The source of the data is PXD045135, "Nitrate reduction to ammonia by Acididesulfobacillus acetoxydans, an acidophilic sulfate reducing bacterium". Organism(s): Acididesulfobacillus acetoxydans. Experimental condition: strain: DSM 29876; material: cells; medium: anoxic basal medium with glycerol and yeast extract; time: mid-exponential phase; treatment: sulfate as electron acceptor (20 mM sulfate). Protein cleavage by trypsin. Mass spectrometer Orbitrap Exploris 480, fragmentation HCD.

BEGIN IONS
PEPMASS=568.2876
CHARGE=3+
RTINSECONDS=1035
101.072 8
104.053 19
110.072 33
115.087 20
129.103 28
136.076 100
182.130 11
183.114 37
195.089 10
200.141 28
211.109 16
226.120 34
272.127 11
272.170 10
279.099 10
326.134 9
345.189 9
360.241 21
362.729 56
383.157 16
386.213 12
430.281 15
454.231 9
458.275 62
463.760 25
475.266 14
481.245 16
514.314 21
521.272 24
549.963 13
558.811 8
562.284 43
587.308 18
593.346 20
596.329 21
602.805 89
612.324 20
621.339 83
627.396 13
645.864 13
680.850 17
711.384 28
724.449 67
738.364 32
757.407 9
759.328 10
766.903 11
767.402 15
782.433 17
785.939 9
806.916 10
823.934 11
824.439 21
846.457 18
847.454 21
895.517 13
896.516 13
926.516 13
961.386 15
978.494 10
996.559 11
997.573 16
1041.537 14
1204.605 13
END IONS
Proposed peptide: QVDGVYDSDPLKNPR (99%)
Elemental formula: C73H115N21O26 | Share of listed intensity explained: 47% | Observed mass: 1701.841 Da | Order not shown by the fragments: Q1-V2, G4-V5, S8-D9, P14-R15
What each peak is: 136.076 = Y immonium, 602.805 = y10 2+, 724.449 = y6, 362.729 = y6 2+, 562.284 = precursor-H2O 3+, 738.364 = y13 2+, 200.141 = a2, 463.760 = y8 2+, 521.272 = y9 2+, 514.314 = y4, 680.850 = y12 2+, 383.157 = b4-NH3, 211.109 = b2-NH3, 481.245 = b5-H2O, 1041.537 = y9, 627.396 = y5, 926.516 = y8, 1204.605 = y10, 386.213 = y3, 272.127 = int VDG, 759.328 = b7-H2O, 279.099 = int YD, 272.170 = y2, 326.134 = b3-NH3, 101.072 = a1
Probably mixed in: RSTIYPQMVGHTIAVHDGRK (4+, m/z 567.31): 345.189 = b3, 458.275 = b4, 475.266 = y4, 612.324 = y5, 621.339 = b5, 782.433 = y7, 846.457 = b7, 895.517 = y8, 996.559 = y9